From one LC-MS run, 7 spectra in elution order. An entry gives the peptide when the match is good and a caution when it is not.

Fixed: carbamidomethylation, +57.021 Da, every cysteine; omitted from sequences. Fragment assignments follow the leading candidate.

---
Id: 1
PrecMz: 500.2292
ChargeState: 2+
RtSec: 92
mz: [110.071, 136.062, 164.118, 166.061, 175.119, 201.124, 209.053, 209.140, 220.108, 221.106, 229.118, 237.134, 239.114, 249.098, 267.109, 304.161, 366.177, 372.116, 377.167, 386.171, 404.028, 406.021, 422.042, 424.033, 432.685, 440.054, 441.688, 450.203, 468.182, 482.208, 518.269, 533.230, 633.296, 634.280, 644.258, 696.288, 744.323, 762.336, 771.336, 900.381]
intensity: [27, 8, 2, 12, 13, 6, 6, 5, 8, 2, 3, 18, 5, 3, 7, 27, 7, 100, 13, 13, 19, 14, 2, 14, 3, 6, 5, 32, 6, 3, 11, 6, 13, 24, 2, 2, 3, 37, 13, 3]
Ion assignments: imm H = 110.07, y1 = 175.12, a2 = 201.12, b2 = 229.12, y2 = 304.16, b3 = 366.18, y6-H2O++ = 377.17, y6++ = 386.17, y7-H2O++ = 441.69, internal HTND = 468.18, y4 = 533.23, y5 = 634.28, b6 = 696.29, y6 = 771.34, y7 = 900.38
Ranking:
1) VEHTNDER, firm

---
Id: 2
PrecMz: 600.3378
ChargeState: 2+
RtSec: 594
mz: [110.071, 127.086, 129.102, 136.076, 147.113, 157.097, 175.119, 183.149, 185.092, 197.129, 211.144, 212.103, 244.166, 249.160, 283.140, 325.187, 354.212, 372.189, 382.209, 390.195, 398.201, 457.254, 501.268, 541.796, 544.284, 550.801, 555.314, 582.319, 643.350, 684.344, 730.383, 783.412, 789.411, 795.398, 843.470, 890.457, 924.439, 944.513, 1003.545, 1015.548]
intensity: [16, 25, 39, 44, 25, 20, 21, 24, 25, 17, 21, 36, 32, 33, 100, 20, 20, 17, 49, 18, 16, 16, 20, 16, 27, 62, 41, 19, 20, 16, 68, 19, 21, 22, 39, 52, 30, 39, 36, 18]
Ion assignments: y1 = 175.12, b2 = 197.13, y9-H2O++ = 541.80, y9++ = 550.80, y6 = 789.41, y7 = 890.46, y8 = 1003.55
Ranking:
1) VPLTLEDKER, firm

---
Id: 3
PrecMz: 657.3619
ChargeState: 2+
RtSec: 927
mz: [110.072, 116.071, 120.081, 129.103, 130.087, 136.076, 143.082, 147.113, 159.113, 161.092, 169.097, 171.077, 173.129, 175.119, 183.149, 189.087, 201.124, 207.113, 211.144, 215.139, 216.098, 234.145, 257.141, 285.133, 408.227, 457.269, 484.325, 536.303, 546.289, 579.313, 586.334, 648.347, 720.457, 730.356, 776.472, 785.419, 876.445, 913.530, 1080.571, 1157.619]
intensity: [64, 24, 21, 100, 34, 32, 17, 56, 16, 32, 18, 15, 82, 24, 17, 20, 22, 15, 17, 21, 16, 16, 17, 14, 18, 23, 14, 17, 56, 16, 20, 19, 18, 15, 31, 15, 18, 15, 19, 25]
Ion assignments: imm H = 110.07, imm F = 120.08, y1-H2O = 129.10, y1-NH3 = 130.09, y1 = 147.11, a2 = 215.14, y4 = 408.23, y9++ = 457.27, y11++ = 536.30, y8 = 776.47, y9 = 913.53
Ranking:
1) IEGTHGVVIGGFK, fair

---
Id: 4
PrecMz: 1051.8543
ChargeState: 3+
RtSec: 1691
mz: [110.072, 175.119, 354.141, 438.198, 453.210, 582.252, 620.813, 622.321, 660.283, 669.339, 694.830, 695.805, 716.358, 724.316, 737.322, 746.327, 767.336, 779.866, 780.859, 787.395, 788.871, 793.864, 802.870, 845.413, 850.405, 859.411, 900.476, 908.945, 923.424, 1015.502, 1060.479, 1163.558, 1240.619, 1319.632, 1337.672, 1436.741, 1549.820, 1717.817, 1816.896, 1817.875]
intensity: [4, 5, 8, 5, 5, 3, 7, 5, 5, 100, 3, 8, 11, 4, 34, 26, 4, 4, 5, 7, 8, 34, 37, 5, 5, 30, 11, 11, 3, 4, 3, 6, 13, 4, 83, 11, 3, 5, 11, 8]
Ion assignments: imm H = 110.07, y1 = 175.12, b3 = 354.14, internal PPQD = 438.20, b4 = 453.21, b5 = 582.25, y11++ = 620.81, internal PPQDLA = 622.32, b13++ = 660.28, y12++ = 669.34, b14++ = 695.81, y6 = 716.36, b15-H2O++ = 737.32, b15++ = 746.33, b7 = 767.34, y7 = 787.40, b16-H2O++ = 793.86, b16++ = 802.87, b17-H2O++ = 850.41, b17++ = 859.41, y8 = 900.48, b18++ = 908.95, b9 = 923.42, y9 = 1015.50, b10 = 1060.48, y11 = 1240.62, y12 = 1337.67, y13 = 1436.74, y14 = 1549.82, b17 = 1717.82, b18 = 1816.90
Ranking:
1) SEHVENAGVHSGDATLIVPPQDLAPETVDR, firm

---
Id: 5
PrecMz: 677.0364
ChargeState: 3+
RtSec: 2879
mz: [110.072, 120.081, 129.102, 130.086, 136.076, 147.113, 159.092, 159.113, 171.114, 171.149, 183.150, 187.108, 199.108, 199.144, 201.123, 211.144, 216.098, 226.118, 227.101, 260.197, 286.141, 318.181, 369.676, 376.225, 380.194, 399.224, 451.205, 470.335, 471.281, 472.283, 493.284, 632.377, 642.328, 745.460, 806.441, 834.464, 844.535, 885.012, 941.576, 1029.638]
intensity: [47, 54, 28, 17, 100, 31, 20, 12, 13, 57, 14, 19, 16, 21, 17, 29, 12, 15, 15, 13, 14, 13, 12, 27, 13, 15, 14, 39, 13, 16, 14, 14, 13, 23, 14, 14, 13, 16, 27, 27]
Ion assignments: imm H = 110.07, imm F = 120.08, y1-H2O = 129.10, y1-NH3 = 130.09, imm Y = 136.08, y1 = 147.11, internal VA = 171.11, internal LP-CO = 183.15, internal PT = 199.11, internal LP = 211.14, y2 = 260.20, internal PTS = 286.14, b8++ = 451.21, y4 = 470.34, y15++ = 834.46, y16++ = 885.01, y9 = 1029.64
Ranking:
1) YPTSTDVHVFEVALPLIK, good

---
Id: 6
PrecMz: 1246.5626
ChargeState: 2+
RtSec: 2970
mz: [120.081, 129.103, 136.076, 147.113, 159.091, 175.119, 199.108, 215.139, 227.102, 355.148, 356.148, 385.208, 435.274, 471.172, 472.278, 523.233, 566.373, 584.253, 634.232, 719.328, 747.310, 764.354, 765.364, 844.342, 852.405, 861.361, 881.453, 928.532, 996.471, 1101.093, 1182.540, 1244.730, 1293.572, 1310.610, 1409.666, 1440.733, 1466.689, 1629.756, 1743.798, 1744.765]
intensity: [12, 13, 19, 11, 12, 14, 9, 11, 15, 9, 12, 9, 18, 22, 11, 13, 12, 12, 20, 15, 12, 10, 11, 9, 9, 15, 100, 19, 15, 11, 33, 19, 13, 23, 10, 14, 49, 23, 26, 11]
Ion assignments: imm F = 120.08, imm Y = 136.08, y1 = 175.12, internal PE-CO = 199.11, internal PE = 227.10, y3 = 435.27, internal PEED = 471.17, internal PEEDI = 584.25, b5 = 634.23, a6 = 719.33, b6 = 747.31, b7-NH3 = 844.34, b7 = 861.36, y7 = 881.45, y8 = 996.47, y10 = 1182.54, y11-NH3 = 1293.57, y11 = 1310.61, y12 = 1409.67, y13 = 1466.69, y14 = 1629.76, y15 = 1743.80
Ranking:
1) YPEEDINYGVQGEDPYADLFR with an M+2 precursor, firm

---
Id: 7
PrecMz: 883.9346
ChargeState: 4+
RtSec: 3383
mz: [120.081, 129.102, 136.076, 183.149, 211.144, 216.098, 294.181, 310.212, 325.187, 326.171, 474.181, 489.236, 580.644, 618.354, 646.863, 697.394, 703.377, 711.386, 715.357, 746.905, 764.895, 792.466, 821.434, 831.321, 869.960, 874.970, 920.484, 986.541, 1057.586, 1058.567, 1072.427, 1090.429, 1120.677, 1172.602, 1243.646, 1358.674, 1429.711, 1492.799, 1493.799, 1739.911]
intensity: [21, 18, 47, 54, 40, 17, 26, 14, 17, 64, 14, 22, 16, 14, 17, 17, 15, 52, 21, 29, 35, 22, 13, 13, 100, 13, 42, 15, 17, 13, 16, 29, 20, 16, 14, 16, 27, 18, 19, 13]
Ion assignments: imm F = 120.08, y1-H2O = 129.10, imm Y = 136.08, internal PI-CO = 183.15, internal PI = 211.14, b2 = 216.10, y2 = 294.18, internal PIV = 310.21, internal PID = 326.17, b4 = 474.18, internal PIDY = 489.24, y15++ = 715.36, y16++ = 764.90, y8 = 792.47, y17++ = 821.43, y18++ = 869.96, y19++ = 920.48, y10 = 986.54, y11 = 1057.59, y21++ = 1058.57, b10-H2O = 1072.43, b10 = 1090.43, y12 = 1172.60, y13 = 1243.65, y14 = 1358.67, y15 = 1429.71
Ranking:
1) SQEELDEMGAPIDYLTPIVADADAGHGGLTAVFK with an M+2 precursor, firm

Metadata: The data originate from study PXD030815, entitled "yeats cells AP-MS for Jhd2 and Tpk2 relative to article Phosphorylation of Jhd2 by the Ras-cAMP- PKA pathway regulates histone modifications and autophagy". Species sampled: Saccharomyces cerevisiae. Yeast grown in YPD to OD600 1.0; bead-beater lysis; anti-FLAG or IgG bead pull-down of tagged bait; on-bead reduction, alkylation, trypsin digestion; C18 desalting; nanoLC (PepMap C18, 70 min gradient) on Q Exactive HF, DDA; Proteome Discoverer search with phosphosites. Recorded for this sample: material: affinity-purified protein complexes from cell lysate; medium: YPD rich medium; time: grown to OD600 1.0; extract: anti-FLAG or IgG bead affinity purification, on-bead trypsin digest. Protease for the digest: trypsin. Instrument = Q Exactive HF; fragmentation = HCD.